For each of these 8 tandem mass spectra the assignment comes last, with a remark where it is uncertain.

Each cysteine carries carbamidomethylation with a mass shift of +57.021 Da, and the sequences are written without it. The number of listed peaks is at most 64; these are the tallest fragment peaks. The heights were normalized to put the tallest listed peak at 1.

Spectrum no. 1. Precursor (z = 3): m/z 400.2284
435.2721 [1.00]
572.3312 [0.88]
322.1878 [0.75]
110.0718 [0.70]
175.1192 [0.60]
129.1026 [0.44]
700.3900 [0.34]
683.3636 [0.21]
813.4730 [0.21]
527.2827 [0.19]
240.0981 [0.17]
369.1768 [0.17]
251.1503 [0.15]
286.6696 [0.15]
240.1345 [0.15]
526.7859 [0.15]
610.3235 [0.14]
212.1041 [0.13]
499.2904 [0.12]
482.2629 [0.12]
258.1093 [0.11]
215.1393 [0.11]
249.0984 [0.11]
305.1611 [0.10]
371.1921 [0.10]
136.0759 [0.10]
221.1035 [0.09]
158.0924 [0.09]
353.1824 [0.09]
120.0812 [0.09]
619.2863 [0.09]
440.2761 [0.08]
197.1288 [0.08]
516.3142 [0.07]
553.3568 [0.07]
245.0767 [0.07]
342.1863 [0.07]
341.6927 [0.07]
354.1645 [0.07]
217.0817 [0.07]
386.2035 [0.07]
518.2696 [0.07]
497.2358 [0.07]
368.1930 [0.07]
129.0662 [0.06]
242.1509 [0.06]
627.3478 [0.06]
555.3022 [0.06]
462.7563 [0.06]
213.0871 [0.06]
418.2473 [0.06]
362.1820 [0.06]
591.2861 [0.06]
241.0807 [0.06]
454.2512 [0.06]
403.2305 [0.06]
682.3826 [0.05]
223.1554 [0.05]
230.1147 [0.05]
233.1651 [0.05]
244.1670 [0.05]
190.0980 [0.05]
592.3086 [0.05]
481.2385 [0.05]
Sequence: KQEIQHLFR (prob. 99%)
Error: +1.3 ppm
Matched intensity: 75%
Bonds covered: 6 of 8
Taxon: Homo sapiens
Matched peaks:
110.0718 → imm. H
120.0812 → imm. F
158.0924 → y1-17
175.1192 → y1
223.1554 → internal HL-28
230.1147 → internal QE-28
240.0981 → internal QE-18
240.1345 → b2-17
242.1509 → internal IQ
251.1503 → internal HL
258.1093 → internal QE
286.6696 → y4^2
305.1611 → y2-17
322.1878 → y2
342.1863 → y5-17^2
353.1824 → internal QEI-18
368.1930 → b3-18
369.1768 → b3-17
371.1921 → internal QEI
386.2035 → b3
418.2473 → y3-17
435.2721 → y3
462.7563 → y7-18^2
482.2629 → b4-17
499.2904 → b4
526.7859 → y8-18^2
527.2827 → y8-17^2
555.3022 → y4-17
572.3312 → y4
610.3235 → b5-17
627.3478 → b5
683.3636 → y5-17
700.3900 → y5
813.4730 → y6

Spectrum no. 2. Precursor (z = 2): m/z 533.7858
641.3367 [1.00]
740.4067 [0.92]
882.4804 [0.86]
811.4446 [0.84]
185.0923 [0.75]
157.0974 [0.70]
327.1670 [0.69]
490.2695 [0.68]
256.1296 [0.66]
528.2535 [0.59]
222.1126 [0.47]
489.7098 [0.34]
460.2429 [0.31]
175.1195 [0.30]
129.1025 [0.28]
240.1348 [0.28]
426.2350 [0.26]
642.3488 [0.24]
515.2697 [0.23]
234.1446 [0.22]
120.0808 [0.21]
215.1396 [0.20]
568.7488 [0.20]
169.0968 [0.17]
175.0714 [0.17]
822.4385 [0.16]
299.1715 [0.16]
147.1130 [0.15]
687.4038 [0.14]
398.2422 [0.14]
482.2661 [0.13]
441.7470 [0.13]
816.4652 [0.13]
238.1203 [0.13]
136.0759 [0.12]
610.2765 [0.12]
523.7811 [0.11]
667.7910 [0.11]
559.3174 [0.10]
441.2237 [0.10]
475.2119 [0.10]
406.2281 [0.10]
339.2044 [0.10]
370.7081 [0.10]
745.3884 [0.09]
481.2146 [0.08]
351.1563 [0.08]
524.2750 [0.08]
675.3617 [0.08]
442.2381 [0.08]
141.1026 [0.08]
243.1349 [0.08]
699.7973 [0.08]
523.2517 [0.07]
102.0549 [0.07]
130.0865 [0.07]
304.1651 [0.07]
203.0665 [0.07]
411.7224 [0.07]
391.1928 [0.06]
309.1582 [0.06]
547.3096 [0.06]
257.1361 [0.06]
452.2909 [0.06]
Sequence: SPAAVISHER (prob. 99%)
Error: +0.3 ppm
Matched intensity: 65%
Bonds covered: 9 of 9
Taxon: Homo sapiens
Matched peaks:
102.0549 → imm. E
141.1026 → internal PA-28
157.0974 → a2
169.0968 → internal PA
175.1195 → y1
185.0923 → b2
238.1203 → b3-18
240.1348 → internal PAA
256.1296 → b3
299.1715 → a4
304.1651 → y2
309.1582 → b4-18
327.1670 → b4
339.2044 → internal PAAV
370.7081 → y6^2
398.2422 → a5
406.2281 → y7^2
426.2350 → b5
441.2237 → y3
441.7470 → y8^2
452.2909 → internal PAAVI
490.2695 → y9^2
528.2535 → y4
641.3367 → y5
740.4067 → y6
811.4446 → y7
882.4804 → y8

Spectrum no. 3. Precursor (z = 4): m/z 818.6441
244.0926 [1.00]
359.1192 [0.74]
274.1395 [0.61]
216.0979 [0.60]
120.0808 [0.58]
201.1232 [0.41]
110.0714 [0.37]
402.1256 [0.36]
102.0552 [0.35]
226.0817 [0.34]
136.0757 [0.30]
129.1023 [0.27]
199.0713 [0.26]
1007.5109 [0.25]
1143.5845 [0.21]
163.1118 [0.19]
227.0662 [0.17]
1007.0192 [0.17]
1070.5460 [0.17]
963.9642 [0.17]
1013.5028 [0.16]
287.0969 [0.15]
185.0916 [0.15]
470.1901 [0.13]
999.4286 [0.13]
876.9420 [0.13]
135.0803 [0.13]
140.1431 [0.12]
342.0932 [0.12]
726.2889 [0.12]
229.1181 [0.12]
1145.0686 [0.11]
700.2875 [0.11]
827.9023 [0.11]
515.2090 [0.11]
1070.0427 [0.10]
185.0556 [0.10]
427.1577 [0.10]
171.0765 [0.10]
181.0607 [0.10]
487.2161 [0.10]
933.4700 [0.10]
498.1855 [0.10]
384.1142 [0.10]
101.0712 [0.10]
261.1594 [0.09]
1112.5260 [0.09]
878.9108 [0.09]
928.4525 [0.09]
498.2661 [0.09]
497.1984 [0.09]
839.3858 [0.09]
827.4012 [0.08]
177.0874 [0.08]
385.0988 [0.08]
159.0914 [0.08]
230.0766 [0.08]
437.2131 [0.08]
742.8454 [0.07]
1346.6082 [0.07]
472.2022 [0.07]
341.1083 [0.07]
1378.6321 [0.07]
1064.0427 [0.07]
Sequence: NEDLN[Deamidated]GNDIFLVAVHELGHALGLEHSSDPSA (prob. 70%) / NEDLNGN[Deamidated]DIFLVAVHELGHALGLEHSSDPSA (prob. 15%)
The fragments leave the site open.
Taxon: Homo sapiens
Matched peaks for the first candidate:
102.0552 → imm. E
110.0714 → imm. H
120.0808 → imm. F
177.0874 → y2
185.0916 → internal PS
201.1232 → internal DL-28
216.0979 → a2
226.0817 → b2-18
227.0662 → b2-17
229.1181 → internal DL
230.0766 → internal ND
244.0926 → b2
261.1594 → internal IF
274.1395 → y3
287.0969 → internal N[Deamidated]GN
341.1083 → b3-18
342.0932 → b3-17
359.1192 → b3
402.1256 → internal N[Deamidated]GND
427.1577 → internal HSSD
437.2131 → internal AVHE
472.2022 → b4
700.2875 → y7
878.9108 → y17^2
928.4525 → y18^2
963.9642 → y19^2
999.4286 → y10
1013.5028 → y20^2
1070.0427 → y21^2
1070.5460 → y21^2 M+1
1112.5260 → y11
1143.5845 → y22^2

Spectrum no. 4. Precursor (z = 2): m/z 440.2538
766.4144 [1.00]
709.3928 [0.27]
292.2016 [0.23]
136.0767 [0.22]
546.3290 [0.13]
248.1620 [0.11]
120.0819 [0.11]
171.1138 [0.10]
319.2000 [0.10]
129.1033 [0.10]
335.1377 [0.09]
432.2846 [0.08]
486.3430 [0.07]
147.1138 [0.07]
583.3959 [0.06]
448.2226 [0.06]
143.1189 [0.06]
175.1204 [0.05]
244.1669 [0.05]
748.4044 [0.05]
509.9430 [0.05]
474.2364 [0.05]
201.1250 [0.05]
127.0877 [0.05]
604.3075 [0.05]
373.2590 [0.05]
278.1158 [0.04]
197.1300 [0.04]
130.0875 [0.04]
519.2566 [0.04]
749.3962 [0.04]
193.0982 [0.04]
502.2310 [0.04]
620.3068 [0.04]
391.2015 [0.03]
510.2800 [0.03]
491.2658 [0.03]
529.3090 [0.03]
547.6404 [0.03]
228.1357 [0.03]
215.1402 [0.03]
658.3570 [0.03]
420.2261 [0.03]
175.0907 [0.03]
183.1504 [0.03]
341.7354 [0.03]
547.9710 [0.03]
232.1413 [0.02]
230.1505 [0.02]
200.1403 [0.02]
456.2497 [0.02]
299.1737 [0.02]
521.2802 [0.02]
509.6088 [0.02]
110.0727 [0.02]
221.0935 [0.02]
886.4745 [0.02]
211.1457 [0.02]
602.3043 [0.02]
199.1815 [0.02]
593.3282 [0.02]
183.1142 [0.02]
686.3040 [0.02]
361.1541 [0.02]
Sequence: IGYNLATK (prob. 99%)
Error: +7.8 ppm
Matched intensity: 63%
Bonds covered: 7 of 7
Taxon: Homo sapiens
Matched peaks:
129.1033 → y1-18
130.0875 → y1-17
136.0767 → imm. Y
143.1189 → a2
147.1138 → y1
171.1138 → b2
193.0982 → internal GY-28
200.1403 → internal NL-28
221.0935 → internal GY
228.1357 → internal NL
230.1505 → y2-18
248.1620 → y2
278.1158 → internal YN
299.1737 → internal NLA
319.2000 → y3
335.1377 → internal GYN
391.2015 → internal YNL
420.2261 → a4
432.2846 → y4
448.2226 → b4
546.3290 → y5
709.3928 → y6
748.4044 → y7-18
766.4144 → y7

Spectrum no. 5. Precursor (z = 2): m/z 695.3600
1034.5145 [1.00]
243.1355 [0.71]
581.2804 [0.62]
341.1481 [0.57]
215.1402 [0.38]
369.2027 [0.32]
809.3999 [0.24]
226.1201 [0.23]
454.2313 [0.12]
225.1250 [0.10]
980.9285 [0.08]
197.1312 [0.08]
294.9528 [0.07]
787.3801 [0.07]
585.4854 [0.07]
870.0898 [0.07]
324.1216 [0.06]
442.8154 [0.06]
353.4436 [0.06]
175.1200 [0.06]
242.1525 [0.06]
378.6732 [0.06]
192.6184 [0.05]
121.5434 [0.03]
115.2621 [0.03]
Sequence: Q[Deamidated]LIPQDIPDGHR (prob. 90%)
Error: +0.4 ppm
Matched intensity: 84%
Bonds covered: 6 of 11
Taxon: Homo sapiens
Matched peaks:
175.1200 → y1
215.1402 → a2
225.1250 → b2-18
226.1201 → internal PQ
243.1355 → b2
341.1481 → internal PQD
369.2027 → y3
454.2313 → internal IPQD
581.2804 → y5
809.3999 → y7
1034.5145 → y9

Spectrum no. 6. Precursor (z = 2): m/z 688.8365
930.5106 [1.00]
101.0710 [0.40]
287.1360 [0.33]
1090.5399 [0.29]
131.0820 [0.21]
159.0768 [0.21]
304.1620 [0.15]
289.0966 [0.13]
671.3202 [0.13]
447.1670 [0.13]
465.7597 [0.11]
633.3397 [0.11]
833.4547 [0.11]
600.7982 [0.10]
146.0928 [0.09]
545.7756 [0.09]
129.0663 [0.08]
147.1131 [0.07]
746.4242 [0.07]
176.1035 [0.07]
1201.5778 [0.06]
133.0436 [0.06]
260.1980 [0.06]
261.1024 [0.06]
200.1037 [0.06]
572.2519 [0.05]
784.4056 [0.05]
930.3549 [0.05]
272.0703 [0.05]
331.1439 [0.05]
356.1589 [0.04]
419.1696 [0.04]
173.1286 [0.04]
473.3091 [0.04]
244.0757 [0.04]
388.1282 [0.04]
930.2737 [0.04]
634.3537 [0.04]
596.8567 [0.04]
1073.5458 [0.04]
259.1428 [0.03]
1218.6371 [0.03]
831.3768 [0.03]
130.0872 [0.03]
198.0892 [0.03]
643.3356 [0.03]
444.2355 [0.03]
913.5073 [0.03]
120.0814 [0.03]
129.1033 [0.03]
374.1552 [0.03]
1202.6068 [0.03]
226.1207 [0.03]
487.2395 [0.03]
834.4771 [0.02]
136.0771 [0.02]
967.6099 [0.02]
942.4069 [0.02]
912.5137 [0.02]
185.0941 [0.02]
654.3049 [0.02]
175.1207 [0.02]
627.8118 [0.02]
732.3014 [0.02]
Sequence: SAQCPSLCNVLK (prob. 99%)
Error: -0.3 ppm
Matched intensity: 74%
Bonds covered: 9 of 11
Taxon: Homo sapiens
Matched peaks:
101.0710 → imm. Q
129.1033 → y1-18
130.0872 → y1-17
131.0820 → a2
133.0436 → imm. C(cam)
147.1131 → y1
159.0768 → b2
185.0941 → internal PS
200.1037 → internal AQ
259.1428 → a3
260.1980 → y2
261.1024 → internal QC-28
287.1360 → b3
289.0966 → internal QC
419.1696 → a4
447.1670 → b4
465.7597 → y8^2
473.3091 → y4
545.7756 → y9^2
572.2519 → internal PSLCN
600.7982 → y10-18^2
633.3397 → y5
671.3202 → internal PSLCNV
746.4242 → y6
833.4547 → y7
930.5106 → y8
1090.5399 → y9
1201.5778 → y10-17

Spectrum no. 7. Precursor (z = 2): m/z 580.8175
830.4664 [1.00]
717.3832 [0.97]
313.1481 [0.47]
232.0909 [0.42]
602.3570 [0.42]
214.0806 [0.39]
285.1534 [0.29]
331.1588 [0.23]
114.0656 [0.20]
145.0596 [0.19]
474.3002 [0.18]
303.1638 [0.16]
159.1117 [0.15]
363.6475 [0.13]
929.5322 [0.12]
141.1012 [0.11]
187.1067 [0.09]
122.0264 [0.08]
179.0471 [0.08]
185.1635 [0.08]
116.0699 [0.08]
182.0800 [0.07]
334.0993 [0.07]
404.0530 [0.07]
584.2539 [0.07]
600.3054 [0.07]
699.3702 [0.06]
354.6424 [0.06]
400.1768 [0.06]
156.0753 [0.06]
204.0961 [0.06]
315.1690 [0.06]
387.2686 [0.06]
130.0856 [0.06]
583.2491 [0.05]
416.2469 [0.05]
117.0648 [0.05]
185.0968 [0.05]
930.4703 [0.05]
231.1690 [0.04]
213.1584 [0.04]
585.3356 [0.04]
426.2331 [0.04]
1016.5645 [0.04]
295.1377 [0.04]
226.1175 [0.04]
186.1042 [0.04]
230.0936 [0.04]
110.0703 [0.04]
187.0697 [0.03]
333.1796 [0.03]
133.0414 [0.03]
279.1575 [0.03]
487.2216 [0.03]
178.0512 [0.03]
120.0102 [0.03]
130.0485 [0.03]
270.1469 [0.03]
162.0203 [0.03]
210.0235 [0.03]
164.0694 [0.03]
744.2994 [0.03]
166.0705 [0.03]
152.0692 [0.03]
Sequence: SGSVIDQSRVL (prob. 99%)
Error: +0.6 ppm
Matched intensity: 67%
Bonds covered: 8 of 10
Taxon: Homo sapiens
Matched peaks:
117.0648 → a2
145.0596 → b2
159.1117 → internal SV-28
187.1067 → internal SV
204.0961 → a3
213.1584 → y2-18
214.0806 → b3-18
231.1690 → y2
232.0909 → b3
303.1638 → a4
313.1481 → b4-18
331.1588 → b4
387.2686 → y3
426.2331 → b5-18
474.3002 → y4
487.2216 → internal DQSR
585.3356 → y5-17
602.3570 → y5
699.3702 → y6-18
717.3832 → y6
830.4664 → y7
929.5322 → y8
1016.5645 → y9

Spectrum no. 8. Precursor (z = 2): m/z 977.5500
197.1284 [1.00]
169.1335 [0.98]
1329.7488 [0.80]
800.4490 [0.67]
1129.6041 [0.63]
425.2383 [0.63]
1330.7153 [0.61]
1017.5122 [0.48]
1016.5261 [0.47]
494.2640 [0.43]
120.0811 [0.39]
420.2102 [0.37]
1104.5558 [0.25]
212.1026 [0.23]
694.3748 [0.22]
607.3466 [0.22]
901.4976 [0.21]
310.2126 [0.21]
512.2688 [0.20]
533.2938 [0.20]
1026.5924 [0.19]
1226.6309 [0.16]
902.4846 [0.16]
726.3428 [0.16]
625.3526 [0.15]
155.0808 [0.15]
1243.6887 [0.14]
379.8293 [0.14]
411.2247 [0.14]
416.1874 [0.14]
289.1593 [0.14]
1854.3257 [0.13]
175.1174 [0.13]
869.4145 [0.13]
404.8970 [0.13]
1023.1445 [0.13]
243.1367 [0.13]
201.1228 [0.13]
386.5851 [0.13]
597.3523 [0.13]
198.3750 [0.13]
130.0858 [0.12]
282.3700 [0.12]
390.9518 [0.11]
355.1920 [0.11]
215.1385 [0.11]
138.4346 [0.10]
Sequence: PVLDSISIIDTPGILSGEK (prob. 90%)
Error: +9.4 ppm
Matched intensity: 55%
Bonds covered: 11 of 18
Taxon: Homo sapiens
Matched peaks:
130.0858 → y1-17
155.0808 → internal PG
169.1335 → a2
197.1284 → b2
201.1228 → internal SI
310.2126 → b3
420.2102 → y4
425.2383 → b4
494.2640 → b5-18
512.2688 → b5
533.2938 → y5
607.3466 → b6-18
625.3526 → b6
694.3748 → b7-18
800.4490 → y8
901.4976 → y9
1016.5261 → y10
1129.6041 → y11

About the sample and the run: The origin of the sample is Homo sapiens. Precursors were fragmented using HCD.